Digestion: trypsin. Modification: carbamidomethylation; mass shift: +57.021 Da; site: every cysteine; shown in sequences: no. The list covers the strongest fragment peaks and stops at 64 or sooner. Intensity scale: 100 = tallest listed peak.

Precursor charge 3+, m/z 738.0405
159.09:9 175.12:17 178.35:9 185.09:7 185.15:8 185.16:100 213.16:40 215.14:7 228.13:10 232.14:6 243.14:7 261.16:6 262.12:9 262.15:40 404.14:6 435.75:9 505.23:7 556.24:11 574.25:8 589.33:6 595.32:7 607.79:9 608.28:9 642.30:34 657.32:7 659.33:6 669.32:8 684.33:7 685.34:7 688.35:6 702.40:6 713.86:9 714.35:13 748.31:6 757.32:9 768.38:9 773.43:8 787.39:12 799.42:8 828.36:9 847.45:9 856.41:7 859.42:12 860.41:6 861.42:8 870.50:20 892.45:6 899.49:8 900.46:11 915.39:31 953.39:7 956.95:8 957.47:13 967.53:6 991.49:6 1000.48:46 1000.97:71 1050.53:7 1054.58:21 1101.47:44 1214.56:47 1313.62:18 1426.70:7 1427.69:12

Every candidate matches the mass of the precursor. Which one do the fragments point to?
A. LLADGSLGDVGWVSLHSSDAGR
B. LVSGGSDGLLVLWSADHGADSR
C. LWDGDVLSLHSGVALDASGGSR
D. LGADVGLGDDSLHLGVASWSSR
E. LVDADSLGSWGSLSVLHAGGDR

B, which is LVSGGSDGLLVLWSADHGADSR. How many b and y ions does each candidate match? 4 for A, 19 for B, 2 for C, 3 for D and 4 for E.

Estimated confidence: 0.99
Explained peaks: 159.09 -> immonium W; 175.12 -> y1; 185.16 -> a2; 213.16 -> b2; 262.15 -> y2; 505.23 -> y5; 607.79 -> y11++; 642.30 -> y6; 657.32 -> y12++; 713.86 -> y13++; 757.32 -> y7; 768.38 -> b9-H2O; 828.36 -> y8; 856.41 -> y16++; 899.49 -> b10; 915.39 -> y9; 956.95 -> y19++; 991.49 -> y20-H2O++; 1000.48 -> y20++; 1000.97 -> y20++ isotope; 1101.47 -> y10; 1214.56 -> y11; 1313.62 -> y12; 1426.70 -> y13